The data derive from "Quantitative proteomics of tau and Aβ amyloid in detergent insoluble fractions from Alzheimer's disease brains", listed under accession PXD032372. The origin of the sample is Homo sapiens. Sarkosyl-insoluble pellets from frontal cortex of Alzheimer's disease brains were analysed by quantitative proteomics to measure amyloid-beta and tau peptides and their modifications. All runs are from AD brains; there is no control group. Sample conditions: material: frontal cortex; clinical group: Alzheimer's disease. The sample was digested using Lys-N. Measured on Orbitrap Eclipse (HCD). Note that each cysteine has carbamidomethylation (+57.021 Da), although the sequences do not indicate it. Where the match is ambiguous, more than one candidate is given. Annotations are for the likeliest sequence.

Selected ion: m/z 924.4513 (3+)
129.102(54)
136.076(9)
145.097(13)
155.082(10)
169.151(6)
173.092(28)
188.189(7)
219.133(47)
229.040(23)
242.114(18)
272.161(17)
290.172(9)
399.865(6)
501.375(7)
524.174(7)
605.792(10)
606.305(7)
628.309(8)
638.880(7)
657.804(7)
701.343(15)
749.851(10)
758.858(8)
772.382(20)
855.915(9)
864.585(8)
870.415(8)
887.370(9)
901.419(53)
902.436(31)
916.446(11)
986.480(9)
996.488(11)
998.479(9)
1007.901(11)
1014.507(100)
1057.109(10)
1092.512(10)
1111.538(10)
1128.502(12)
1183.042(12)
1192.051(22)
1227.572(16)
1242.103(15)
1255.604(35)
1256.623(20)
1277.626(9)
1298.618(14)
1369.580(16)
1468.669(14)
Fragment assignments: y2 = 219.13, y3 = 290.17, y15 2+ = 758.86, b6 = 701.34, b7 = 772.38, b8 = 901.42, b9 = 1014.51, b12 = 1255.60, b12 2+ = 628.31, b23 2+ = 1192.05, y3-H2O = 272.16, y15-H2O 2+ = 749.85, y18-H2O 2+ = 870.42, b9-H2O = 996.49, b23-H2O 2+ = 1183.04, internal AT-CO = 145.10, internal PG = 155.08, internal AT = 173.09, internal PGS = 242.11
Likeliest peptide: KQDDTLAELPGSPPEKCDSLGSGVATV [highly likely]
PTMs: only the fixed ones | Mass error: -0.4 ppm | Share of listed intensity explained: 53% | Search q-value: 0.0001 | Taxon: Homo sapiens | Precursor neutral mass: 2770.332 Da | Order not shown by the fragments: K1-L6, P10-S12, P13-G23, T26-V27